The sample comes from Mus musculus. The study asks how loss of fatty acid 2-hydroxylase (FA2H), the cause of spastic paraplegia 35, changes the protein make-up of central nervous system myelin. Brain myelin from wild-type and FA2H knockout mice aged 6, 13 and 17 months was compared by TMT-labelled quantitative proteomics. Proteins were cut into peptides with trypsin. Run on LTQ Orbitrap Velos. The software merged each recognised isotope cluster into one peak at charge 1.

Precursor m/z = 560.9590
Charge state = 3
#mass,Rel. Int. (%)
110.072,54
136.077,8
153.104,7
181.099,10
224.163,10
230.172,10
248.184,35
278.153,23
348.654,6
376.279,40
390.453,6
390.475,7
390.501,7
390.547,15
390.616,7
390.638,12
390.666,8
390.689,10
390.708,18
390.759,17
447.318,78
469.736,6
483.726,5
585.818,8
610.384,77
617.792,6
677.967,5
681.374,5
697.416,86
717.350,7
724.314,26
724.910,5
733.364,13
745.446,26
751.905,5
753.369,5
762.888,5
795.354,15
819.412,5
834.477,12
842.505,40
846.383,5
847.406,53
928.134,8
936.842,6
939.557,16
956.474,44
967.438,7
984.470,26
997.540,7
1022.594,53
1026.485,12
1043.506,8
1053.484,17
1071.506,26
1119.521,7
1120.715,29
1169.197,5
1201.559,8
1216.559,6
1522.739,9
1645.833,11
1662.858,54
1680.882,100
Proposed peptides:
#1 [TMT6plex]-SESAENHSYAK[TMT6plex]	0.99
Precursor error: +1.8 ppm
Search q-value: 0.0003
Observed mass: 1679.855 Da
Fragment annotation: 376.279 is y1; 447.318 is y2; 224.163 is y2++; 610.384 is y3; 697.416 is y4; 834.477 is y5; 733.364 is b5; 847.406 is b6; 984.470 is b7; 1071.506 is b8; 617.792 is b9++; 967.438 is b7-NH3; 1053.484 is b8-H2O; 1216.559 is b9-H2O; 819.412 is a6; 956.474 is a7; 1043.506 is a8; 1680.882 is p; 110.072 is imm H; 136.077 is imm Y; 230.172 is cleaved tag